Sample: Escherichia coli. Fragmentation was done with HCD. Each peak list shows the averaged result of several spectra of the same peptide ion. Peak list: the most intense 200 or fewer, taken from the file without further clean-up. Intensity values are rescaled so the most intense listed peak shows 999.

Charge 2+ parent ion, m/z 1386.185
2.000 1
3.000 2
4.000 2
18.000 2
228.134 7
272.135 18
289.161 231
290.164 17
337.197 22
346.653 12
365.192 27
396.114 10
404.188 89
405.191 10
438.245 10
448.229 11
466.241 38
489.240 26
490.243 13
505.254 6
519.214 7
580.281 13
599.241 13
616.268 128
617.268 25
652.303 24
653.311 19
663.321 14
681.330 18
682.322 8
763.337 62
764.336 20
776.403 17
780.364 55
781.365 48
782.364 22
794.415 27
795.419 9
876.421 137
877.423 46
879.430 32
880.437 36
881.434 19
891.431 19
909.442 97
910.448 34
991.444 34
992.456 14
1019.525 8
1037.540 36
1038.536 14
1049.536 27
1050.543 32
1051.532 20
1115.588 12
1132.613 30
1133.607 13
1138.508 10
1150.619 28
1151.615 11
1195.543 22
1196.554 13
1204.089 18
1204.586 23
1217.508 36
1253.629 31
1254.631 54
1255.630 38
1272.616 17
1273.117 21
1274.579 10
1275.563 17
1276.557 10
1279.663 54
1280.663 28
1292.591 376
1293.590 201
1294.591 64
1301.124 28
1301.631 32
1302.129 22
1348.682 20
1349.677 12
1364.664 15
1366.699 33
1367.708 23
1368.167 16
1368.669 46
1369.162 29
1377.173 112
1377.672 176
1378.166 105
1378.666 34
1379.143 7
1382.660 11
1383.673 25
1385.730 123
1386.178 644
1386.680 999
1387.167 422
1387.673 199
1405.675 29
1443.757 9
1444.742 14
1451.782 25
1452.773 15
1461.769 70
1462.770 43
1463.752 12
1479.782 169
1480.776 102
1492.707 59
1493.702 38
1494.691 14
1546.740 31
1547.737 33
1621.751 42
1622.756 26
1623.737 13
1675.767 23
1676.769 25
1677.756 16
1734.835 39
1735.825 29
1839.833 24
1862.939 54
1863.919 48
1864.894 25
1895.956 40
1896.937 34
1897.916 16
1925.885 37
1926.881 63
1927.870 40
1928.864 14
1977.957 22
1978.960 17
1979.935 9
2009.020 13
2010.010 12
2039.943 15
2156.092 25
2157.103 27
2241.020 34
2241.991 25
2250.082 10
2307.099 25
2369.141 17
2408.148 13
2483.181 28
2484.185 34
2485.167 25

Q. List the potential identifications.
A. GLGHTGGTLDKLESIPGFDIFPDDNR
How sure: confident

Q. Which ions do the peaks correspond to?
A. 1386.680 is precursor++ iso1, 1386.178 is precursor++, 1387.167 is precursor++ iso2, 1292.591 is y11, 289.161 is y2, 1293.590 is y11 iso1, 1387.673 is precursor++ iso3, 1377.672 is precursor-H2O++ iso1, 1479.782 is b15, 876.421 is y7, 616.268 is y5, 1377.173 is precursor-H2O++, 1378.166 is precursor-H2O++ iso2, 1480.776 is b15 iso1, 909.442 is b10, 404.188 is y3, 1461.769 is b15-H2O, 1294.591 is y11 iso2, 763.337 is y6, 1492.707 is y13, 1279.663 is b13, 1862.939 is y16, 1863.919 is y16 iso1, 877.423 is y7 iso1, 1462.770 is b15-H2O iso1, 1621.751 is y14, 1895.956 is b19, 1734.835 is y15, 1493.702 is y13 iso1, 466.241 is b5, 1037.540 is b11, 1896.937 is b19 iso1, 991.444 is y8, 2484.185 is b24 iso1, 910.448 is b10 iso1, 1378.666 is precursor-H2O++ iso3, 1366.699 is b14, 1301.631 is y24++ iso1, 1132.613 is b12-H2O, 1405.675 is y12, 1735.825 is y15 iso1, 2483.181 is b24, 1301.124 is y24++, 1280.663 is b13 iso1, 1150.619 is b12, 365.192 is b4, 2157.103 is b21 iso1, 794.415 is b9, 1622.756 is y14 iso1, 1451.782 is a15, 617.268 is y5 iso1, 1864.894 is y16 iso2, 2485.167 is b24 iso2, 2156.092 is b21, 1204.586 is y22++ iso1, 1367.708 is b14 iso1, 337.197 is a4, 1302.129 is y24++ iso2, 1977.957 is y17, 1195.543 is y10, 1273.117 is y23++ iso1, 764.336 is y6 iso1, 1348.682 is b14-H2O, 891.431 is b10-H2O, 272.135 is y2-NH3, 1204.089 is y22++, 681.330 is b8, 290.164 is y2 iso1, 1978.960 is y17 iso1, 776.403 is b9-H2O, 1272.616 is y23++, 1275.563 is y11-NH3, 1897.916 is b19 iso2, 1452.773 is a15 iso1, 1494.691 is y13 iso2, 992.456 is y8 iso1, 663.321 is b8-H2O, 1038.536 is b11 iso1, 1133.607 is b12-H2O iso1, 2009.020 is b20, 1196.554 is y10 iso1, 580.281 is b7, 599.241 is y5-NH3, 1623.737 is y14 iso2, 1463.752 is b15-H2O iso2, 2010.010 is b20 iso1, 1349.677 is b14-H2O iso1, 1151.615 is b12 iso1, 448.229 is b5-H2O, 1274.579 is y11-H2O, 1276.557 is y11-NH3 iso1, 405.191 is y3 iso1, 438.245 is a5, 1138.508 is y9, 1979.935 is y17 iso2, 795.419 is b9 iso1, 1019.525 is b11-H2O, 682.322 is b8 iso1, 519.214 is y4, 228.134 is b3, 505.254 is b6-H2O

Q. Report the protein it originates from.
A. Thymidine phosphorylase (deoA, P07650), residues 116 to 141.

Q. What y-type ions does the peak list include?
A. y2, y3, y4, y5, y6, y7, y8, y9, y10, y11, y12, y13, y14, y15, y16, y17, y22, y23 and y24.

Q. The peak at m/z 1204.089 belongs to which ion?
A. That's y22++ at m/z 1204.089, in other words the last 22 residues (TGGTLDKLESIPGFDIFPDDNR), charge 2+.